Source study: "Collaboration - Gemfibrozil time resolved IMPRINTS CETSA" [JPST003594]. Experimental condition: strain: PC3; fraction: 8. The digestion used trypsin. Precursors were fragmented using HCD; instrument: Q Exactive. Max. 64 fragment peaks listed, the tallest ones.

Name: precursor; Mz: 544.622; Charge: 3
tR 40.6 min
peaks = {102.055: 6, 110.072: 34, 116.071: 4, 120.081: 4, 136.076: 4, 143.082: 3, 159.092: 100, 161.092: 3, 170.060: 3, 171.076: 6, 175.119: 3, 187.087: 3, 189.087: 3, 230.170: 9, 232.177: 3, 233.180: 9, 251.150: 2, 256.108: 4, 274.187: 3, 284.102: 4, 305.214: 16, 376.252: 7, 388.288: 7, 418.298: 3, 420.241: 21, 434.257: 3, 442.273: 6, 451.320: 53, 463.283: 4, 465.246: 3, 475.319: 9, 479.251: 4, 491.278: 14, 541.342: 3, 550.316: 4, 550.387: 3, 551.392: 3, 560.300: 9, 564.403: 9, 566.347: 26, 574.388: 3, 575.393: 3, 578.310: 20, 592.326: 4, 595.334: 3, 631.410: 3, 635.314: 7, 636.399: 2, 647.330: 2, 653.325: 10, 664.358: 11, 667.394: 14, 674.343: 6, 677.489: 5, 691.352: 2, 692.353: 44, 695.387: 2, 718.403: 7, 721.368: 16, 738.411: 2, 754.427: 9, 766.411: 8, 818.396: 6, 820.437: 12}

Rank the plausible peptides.
[+304.2071]-DASNWSTDK[+304.2071]
Confidence: 99%
Other candidates: none

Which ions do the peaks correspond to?
159.092 → imm W
451.320 → y(1)
692.353 → b(4)
566.347 → y(2)
420.241 → b(1)
578.310 → b(3)
305.214 → whole tag
491.278 → b(2)
667.394 → y(3)
664.358 → a(4)
560.300 → b(3)-H2O
754.427 → y(4)
674.343 → b(4)-H2O
171.076 → int. ST-H2O
550.316 → a(3)
463.283 → a(2)
161.092 → int. ST-CO
189.087 → int. ST
Looks chimeric with: [+304.2071]-ESAEVHLIK[+304.2071], 3+, precursor 545.33. Ions: y(2) 564.403, b(3) 592.326, y(3) 677.489, b(4) 721.368, b(5) 820.437